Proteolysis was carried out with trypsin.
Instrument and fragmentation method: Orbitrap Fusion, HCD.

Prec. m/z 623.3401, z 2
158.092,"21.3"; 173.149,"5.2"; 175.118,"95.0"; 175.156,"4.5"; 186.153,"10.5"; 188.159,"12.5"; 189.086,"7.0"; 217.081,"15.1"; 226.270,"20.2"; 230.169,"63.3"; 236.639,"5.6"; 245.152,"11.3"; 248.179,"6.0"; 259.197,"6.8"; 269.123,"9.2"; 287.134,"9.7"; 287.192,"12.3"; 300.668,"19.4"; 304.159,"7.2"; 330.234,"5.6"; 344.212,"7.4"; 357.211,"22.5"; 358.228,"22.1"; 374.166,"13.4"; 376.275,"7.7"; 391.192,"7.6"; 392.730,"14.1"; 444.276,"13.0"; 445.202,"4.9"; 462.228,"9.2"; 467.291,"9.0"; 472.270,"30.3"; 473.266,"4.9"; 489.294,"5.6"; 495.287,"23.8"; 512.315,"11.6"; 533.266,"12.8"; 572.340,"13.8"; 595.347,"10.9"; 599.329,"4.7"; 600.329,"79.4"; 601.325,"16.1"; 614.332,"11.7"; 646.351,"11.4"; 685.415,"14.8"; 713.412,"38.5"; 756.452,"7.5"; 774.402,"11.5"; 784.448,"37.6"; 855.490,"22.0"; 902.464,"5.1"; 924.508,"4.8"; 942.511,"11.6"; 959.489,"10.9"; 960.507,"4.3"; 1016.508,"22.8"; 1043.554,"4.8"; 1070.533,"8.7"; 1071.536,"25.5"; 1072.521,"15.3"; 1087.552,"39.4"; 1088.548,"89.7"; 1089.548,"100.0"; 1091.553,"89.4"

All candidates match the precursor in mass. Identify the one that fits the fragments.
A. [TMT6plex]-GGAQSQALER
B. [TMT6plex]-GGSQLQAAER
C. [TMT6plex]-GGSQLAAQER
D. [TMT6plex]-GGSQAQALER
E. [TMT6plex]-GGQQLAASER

The peptide is [TMT6plex]-GGQQLAASER (E). b and y ions that find a matching peak: 7 for A, 7 for B, 7 for C, 7 for D and 17 for E.

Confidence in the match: 0.99
Assignments: y1 = 175.12 | y2 = 304.16 | y3 = 391.19 | y4 = 462.23 | y5 = 533.27 | y6 = 646.35 | y7 = 774.40 | y8 = 902.46 | y9 = 959.49 | b1 = 287.19 | b2 = 344.21 | b3 = 472.27 | b4 = 600.33 | b5 = 713.41 | b6 = 784.45 | b7 = 855.49 | b8 = 942.51 | y1-NH3 = 158.09 | y2-NH3 = 287.13 | y3-NH3 = 374.17 | y4-NH3 = 445.20 | b8-H2O = 924.51 | a1 = 259.20 | a3 = 444.28 | a5 = 685.42 | a6 = 756.45 | parent-H2O++ = 614.33 | intact tag = 230.17